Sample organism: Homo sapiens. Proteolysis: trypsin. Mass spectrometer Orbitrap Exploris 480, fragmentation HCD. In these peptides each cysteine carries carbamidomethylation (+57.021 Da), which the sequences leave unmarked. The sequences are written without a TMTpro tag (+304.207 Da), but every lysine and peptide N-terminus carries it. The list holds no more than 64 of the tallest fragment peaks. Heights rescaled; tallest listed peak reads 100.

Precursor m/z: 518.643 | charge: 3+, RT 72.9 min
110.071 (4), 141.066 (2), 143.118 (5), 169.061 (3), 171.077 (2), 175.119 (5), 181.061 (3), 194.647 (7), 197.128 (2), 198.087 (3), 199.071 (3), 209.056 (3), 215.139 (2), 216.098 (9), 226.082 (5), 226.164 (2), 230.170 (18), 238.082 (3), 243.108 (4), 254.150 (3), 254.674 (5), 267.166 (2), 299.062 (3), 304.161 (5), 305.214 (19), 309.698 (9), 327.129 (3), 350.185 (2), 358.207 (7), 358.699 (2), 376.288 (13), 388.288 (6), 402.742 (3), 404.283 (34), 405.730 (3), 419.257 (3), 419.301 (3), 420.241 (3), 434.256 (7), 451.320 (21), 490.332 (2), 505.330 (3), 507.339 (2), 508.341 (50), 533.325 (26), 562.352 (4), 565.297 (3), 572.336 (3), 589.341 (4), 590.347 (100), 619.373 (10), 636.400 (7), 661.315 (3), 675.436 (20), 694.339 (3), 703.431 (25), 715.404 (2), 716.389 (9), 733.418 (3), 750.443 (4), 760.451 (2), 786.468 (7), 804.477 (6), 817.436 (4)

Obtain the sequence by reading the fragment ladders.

The precursor sits at m/z 518.643 with charge 3+, so the neutral mass is 1552.907 Da.

Stepping through the y ions from the C-terminus, beginning from water plus a proton (19.018):
y1 451.320: +432.302 = K(+304.21)
y2 508.341: +57.021 = G
y3 636.400: +128.059 = Q
y4 750.443: +114.043 = N
Delta (MH+ - last y): 803.47 = a gap of unknown composition

b ions in order from the N-terminus, measured from a proton (1.007):
b1 404.283: +403.276 = V with the terminal +304.21
b2 533.325: +129.042 = E
b3 590.347: +57.022 = G
b4 703.431: +113.084 = L/I
b5 804.477: +101.046 = T

Sequence matched: VEGITNQGK (theoretical mass 1552.907 Da). The mass differences alone cannot distinguish L from I.

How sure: 0.99
Labelled peaks: 590.347 -> b3, 508.341 -> y2, 404.283 -> b1, 533.325 -> b2, 703.431 -> b4, 451.320 -> y1, 675.436 -> a4, 305.214 -> whole tag, 376.288 -> a1, 619.373 -> y3-NH3, 216.098 -> internal TN, 786.468 -> b5-H2O, 636.400 -> y3, 804.477 -> b5, 254.674 -> y2^2, 750.443 -> y4, 243.108 -> internal NQ, 562.352 -> a3, 198.087 -> internal TN-H2O, 572.336 -> b3-H2O, 733.418 -> y4-NH3, 505.330 -> a2, 226.164 -> y1^2, 215.139 -> internal IT, 197.128 -> internal IT-H2O, 490.332 -> y2-H2O